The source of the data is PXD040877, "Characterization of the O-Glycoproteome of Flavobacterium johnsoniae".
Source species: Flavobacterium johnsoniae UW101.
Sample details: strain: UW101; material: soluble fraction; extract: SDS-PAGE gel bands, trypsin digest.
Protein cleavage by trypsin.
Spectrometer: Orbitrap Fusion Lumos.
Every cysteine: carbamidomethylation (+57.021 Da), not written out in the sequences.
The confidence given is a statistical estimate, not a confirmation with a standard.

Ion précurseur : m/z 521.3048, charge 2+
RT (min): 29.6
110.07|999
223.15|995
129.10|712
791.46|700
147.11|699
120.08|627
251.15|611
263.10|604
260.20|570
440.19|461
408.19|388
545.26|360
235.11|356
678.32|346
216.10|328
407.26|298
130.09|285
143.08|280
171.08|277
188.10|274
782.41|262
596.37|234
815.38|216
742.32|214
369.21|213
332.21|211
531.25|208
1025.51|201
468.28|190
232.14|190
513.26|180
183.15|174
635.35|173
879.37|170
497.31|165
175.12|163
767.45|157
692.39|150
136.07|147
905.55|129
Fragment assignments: 110.07: immonium H; 120.08: immonium F; 129.10: y1-H2O; 130.09: y1-NH3; 147.11: y1; 223.15: a2; 251.15: b2; 260.20: y2; 332.21: b3-H2O; 407.26: y3; 635.35: b6; 692.39: y6; 782.41: b7; 791.46: y7
Top candidate: HIVGVEFIK, 0.99
Modifications: none | Molecular formula: C50H80N12O12 | Share of listed intensity explained: 52% | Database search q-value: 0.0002 | From protein: Sulfatase (Fjoh_3283, A5FES5) | Observed mass: 1040.595 Da